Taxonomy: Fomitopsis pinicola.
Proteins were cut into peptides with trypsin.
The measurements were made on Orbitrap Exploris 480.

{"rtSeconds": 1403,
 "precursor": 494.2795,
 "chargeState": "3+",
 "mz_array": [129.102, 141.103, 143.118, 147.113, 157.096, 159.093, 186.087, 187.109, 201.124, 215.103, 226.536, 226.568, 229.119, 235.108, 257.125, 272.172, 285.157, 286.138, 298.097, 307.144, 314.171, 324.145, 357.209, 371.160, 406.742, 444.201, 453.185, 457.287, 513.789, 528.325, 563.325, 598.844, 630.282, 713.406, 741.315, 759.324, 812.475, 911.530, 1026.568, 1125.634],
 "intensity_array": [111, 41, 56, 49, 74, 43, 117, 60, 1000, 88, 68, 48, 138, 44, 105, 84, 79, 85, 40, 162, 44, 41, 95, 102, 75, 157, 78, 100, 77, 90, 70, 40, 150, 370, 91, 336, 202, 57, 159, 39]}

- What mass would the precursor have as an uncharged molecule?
  1479.817 Da. Working: subtract the proton mass 1.00728 from the m/z, then multiply by 3.

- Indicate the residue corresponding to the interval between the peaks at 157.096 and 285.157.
  The distance between the peaks is 128.061, which fits the residue mass of glutamine (Q), 128.059.

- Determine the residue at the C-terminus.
  Arginine, symbol R.

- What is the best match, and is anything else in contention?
  VGQAVDVVGQAGKPR 99%

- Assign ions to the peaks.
  a(2) 129.102, b(2) 157.096, internal-GQA 257.125, y(2) 272.172, b(3) 285.157, internal-AVD 286.138, internal-VDV 314.171, y(7) 2+ 357.209, y(8) 2+ 406.742, y(4) 457.287, y(10) 2+ 513.789, y(5) 528.325, y(11) 2+ 563.325, y(12) 2+ 598.844, y(7) 713.406, y(8) 812.475, y(9) 911.530, y(10) 1026.568, y(11) 1125.634

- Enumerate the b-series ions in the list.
  b2 and b3.

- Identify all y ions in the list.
  y2, y4, y5, y7, y8, y9, y10, y11 and y12.

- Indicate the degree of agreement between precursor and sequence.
  Theoretical m/z = 494.2792, thus error = +0.6 ppm.

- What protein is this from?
  26S proteasome regulatory subunit RPN1 (DAEQUDRAFT_667713, A0A165R9Y8, Daedalea quercina), residues 806 to 820; it is shared, with other genes numbering 1.